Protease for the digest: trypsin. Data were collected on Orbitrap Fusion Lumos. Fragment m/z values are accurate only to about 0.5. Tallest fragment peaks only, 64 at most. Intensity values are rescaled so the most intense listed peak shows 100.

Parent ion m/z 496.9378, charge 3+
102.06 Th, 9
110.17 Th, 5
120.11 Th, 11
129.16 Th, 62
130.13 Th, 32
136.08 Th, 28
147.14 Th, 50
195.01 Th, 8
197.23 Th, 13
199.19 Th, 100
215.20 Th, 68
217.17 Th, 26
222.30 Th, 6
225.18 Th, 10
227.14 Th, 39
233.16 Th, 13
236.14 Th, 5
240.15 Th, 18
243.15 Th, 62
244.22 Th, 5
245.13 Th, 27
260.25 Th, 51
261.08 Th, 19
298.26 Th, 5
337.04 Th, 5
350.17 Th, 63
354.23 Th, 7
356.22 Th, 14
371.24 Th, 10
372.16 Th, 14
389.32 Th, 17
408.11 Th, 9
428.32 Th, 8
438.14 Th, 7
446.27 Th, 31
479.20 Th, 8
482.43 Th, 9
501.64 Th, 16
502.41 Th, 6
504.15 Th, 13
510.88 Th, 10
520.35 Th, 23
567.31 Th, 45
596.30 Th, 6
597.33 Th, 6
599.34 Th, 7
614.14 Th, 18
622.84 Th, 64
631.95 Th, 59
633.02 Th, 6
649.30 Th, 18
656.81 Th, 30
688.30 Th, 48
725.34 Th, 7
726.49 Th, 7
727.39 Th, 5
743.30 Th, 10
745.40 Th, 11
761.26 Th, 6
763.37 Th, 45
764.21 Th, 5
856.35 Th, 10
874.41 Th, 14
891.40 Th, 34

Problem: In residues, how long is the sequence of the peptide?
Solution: Residues: 12.

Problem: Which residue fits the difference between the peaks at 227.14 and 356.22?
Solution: The gap equals 129.08 and corresponds to glutamate (E), which has a residue mass of 129.04.

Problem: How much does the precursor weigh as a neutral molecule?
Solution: Evaluating 3 × (m/z − 1.00728) gives 1487.792 Da.

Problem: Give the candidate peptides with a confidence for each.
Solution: ILELEKNEMELK
ID confidence: 99%

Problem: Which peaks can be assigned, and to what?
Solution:
m/z 147.14: y1+
m/z 260.25: y2+
m/z 389.32: y3+
m/z 520.35: y4+
m/z 649.30: y5+
m/z 763.37: y6+
m/z 891.40: y7+
m/z 446.27: y7++
m/z 510.88: y8++
m/z 567.31: y9++
m/z 631.95: y10++
m/z 688.30: y11++
m/z 227.14: b2+
m/z 356.22: b3+
m/z 726.49: b6+
m/z 129.16: y1-H2O+
m/z 371.24: y3-H2O+
m/z 745.40: y6-H2O+
m/z 874.41: y7-NH3+
m/z 199.19: a2+
m/z 764.21: y6+ M+1

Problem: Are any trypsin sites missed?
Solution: Yes: after K6 (1 in all).

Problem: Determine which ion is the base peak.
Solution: Peak m/z 199.19 -> a2+: the first 2 residues (IL), charge 1+, minus CO.

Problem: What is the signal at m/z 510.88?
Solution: The ion y8++ accounts for m/z 510.88: the last 8 residues (EKNEMELK), charge 2+.